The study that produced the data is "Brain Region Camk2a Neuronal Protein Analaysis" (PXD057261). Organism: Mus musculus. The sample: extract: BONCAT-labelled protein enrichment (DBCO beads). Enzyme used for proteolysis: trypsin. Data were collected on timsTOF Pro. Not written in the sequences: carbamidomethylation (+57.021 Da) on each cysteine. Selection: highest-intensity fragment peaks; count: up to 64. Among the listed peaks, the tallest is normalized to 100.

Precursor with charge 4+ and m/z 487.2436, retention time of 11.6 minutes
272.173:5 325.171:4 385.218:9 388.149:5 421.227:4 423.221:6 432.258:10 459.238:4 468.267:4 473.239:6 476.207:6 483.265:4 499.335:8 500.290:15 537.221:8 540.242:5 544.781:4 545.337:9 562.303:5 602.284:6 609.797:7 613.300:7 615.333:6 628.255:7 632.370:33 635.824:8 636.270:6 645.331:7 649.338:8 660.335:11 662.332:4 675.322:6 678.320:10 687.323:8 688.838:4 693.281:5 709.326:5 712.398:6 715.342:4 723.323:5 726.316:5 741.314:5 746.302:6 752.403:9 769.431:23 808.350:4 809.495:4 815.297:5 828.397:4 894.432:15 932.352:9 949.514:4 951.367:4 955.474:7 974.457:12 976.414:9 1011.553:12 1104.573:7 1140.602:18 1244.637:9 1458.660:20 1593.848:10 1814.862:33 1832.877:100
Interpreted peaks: y14 = 1832.877 | y14-H2O = 1814.862 | y5 = 632.370 | y6 = 769.431 | y9 = 1140.602 | y8 = 1011.553 | y3 = 432.258 | b3 = 385.218 | y6-NH3 = 752.403 | y4 = 545.337
Interpretation: LDREYEEEIHSLKER, almost certain
Error: -4.5 ppm
Explained intensity: 41%
Backbone bonds with an ion: 8 of 14
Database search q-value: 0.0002
Protein's organism: Mus musculus
Precursor neutral mass: 1944.945 Da
Order not shown by the fragments: D2-R3, E4-E6, E8-I9, K13-R15